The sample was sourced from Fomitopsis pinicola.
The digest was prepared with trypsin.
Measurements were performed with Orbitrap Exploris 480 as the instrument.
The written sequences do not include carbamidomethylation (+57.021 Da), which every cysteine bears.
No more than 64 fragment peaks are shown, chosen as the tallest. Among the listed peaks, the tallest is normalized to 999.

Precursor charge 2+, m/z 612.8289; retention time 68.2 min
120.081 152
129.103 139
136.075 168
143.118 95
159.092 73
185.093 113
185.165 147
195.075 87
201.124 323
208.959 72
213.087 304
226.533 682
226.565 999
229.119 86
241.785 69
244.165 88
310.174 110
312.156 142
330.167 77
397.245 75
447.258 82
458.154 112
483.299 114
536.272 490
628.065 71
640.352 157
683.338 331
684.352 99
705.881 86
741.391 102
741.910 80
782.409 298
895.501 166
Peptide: ETVLVFPEYK
Reliability: near certain
Other contenders: n/a
Mods: none
Formula: C59H89N11O17
Calculated mass: 1223.6438 Da
Explained intensity: 38%
Backbone bonds with an ion: 5 of 9
Measured neutral mass: 1223.643 Da
Residues the ladder does not order: E1-V3, P7-E8, Y9-K10
Fragment ions:
120.081  immonium F
129.103  y1-H2O
136.075  immonium Y
213.087  b2-H2O
310.174  y2
312.156  b3-H2O
330.167  b3
536.272  y4
683.338  y5
782.409  y6
895.501  y7